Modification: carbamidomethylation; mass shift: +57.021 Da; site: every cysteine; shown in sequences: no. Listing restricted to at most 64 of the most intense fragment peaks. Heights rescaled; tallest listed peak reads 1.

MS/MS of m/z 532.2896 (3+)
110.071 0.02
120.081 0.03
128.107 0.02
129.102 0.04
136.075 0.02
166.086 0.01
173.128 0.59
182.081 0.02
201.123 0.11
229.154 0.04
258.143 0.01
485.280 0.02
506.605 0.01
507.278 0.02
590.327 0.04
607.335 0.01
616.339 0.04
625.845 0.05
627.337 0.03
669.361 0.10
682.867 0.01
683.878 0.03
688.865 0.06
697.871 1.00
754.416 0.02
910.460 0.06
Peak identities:
136.075 immonium Y
173.128 a2
182.081 y1
201.123 b2
258.143 b3
590.327 y10(2+)
607.335 b12(2+)
625.845 y11(2+)
669.361 y12(2+)
688.865 y13-18(2+)
697.871 y13(2+)
754.416 y14(2+)
910.460 y8
Sequences that fit:
* SLGSALRPSTSRSLY, probability 0.99
Modifications: none; Calculated mass: 1593.8475 Da; Precursor error: -0.3 ppm; From protein: Vimentin (VIM, P08670); Residues: 39-53; Species: Homo sapiens; Neutral mass: 1593.847 Da; Order not fixed by the main ion series: L6-R7, P8-R12, S13-L14

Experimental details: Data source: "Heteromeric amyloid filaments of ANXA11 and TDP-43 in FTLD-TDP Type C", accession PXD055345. Sample origin: Homo sapiens. Sample details: material: prefrontal cortex, sarkosyl-insoluble filament extract; clinical group: FTLD-TDP type C; extract: sarkosyl-insoluble, chymotrypsin digest; fraction: 3. The proteins were cleaved with chymotrypsin. Instrument: Q Exactive Plus, HCD.